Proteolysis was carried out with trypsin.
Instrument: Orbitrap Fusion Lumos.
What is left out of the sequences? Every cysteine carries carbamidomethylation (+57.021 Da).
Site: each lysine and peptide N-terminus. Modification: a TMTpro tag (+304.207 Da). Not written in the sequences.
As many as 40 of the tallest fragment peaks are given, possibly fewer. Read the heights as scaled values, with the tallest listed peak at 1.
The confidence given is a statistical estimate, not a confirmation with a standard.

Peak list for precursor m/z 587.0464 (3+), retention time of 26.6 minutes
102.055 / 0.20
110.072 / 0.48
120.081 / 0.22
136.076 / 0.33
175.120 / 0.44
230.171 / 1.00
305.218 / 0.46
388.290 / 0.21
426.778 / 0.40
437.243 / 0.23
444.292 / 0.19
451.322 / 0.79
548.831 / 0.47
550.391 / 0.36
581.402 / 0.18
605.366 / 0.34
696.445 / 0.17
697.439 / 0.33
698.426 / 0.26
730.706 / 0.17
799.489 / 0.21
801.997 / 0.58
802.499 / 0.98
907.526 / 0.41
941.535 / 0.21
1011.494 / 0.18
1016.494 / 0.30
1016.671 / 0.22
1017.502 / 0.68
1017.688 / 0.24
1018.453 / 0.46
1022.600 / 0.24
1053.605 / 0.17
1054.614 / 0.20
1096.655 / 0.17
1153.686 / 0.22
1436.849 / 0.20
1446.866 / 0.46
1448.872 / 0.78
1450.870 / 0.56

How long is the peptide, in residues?
It has 7 residues.

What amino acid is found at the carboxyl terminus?
That is lysine (K).

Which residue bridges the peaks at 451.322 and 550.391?
The spacing comes out at 99.069. That corresponds to valine (V), residue mass 99.068.

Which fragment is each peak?
451.322	y1
550.391	y2
1022.600	y6
1096.655	b4
548.831	b4^2+
102.055	imm(E)
305.218	tag ion

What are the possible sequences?
KTEEIVK 99%

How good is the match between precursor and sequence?
Against the calculated m/z of 587.0430, the error is +5.7 ppm.

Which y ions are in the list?
y1, y2 and y6.